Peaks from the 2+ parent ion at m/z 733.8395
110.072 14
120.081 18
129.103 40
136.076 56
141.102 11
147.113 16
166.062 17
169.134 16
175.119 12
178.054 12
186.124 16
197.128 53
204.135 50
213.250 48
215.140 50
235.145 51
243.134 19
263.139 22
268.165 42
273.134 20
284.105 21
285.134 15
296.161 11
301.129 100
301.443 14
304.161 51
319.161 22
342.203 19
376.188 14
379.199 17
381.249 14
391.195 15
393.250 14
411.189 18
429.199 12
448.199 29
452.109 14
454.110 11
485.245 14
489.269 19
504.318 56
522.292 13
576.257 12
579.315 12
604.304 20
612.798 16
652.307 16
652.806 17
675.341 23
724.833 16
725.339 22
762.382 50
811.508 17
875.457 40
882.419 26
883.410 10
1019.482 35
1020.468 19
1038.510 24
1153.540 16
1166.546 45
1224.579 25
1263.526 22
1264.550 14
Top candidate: YHFHSESFLDGK
ID confidence: 0.99
Monoisotopic mass: 1465.6626 Da
Precursor mass error: +1.2 ppm
Bonds covered: 8 of 11
Species: Danio rerio
Order taken from the database: S5-S7, F8-L9
Assignments:
110.072 14 H immonium
120.081 18 F immonium
129.103 40 y1-H2O
136.076 56 Y immonium
141.102 11 ?
147.113 16 y1
166.062 17 ?
169.134 16 ?
175.119 12 ?
178.054 12 ?
186.124 16 y2-H2O
197.128 53 ?
204.135 50 y2
213.250 48 ?
215.140 50 ?
235.145 51 ?
243.134 19 ?
263.139 22 ?
268.165 42 ?
273.134 20 a2
284.105 21 ?
285.134 15 ?
296.161 11 ?
301.129 100 b2
301.443 14 ?
304.161 51 ?
319.161 22 y3
342.203 19 ?
376.188 14 int(FLD)
379.199 17 ?
381.249 14 ?
391.195 15 ?
393.250 14 ?
411.189 18 ?
429.199 12 ?
448.199 29 b3
452.109 14 ?
454.110 11 ?
485.245 14 ?
489.269 19 ?
504.318 56 ?
522.292 13 ?
576.257 12 ?
579.315 12 y5
604.304 20 ?
612.798 16 ?
652.307 16 y11(2+)
652.806 17 y11(2+) M+1
675.341 23 ?
724.833 16 precursor-H2O(2+)
725.339 22 precursor-H2O(2+) M+1
762.382 50 ?
811.508 17 ?
875.457 40 ?
882.419 26 y8
883.410 10 ?
1019.482 35 y9
1020.468 19 ?
1038.510 24 ?
1153.540 16 ?
1166.546 45 y10
1224.579 25 ?
1263.526 22 ?
1264.550 14 ?

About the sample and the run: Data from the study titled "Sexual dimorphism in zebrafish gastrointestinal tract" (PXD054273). Species sampled: Danio rerio. Experimental condition: material: gastrointestinal tract. Digestion: trypsin. Mass spectrometer: Q Exactive HF. Fragmentation method: HCD.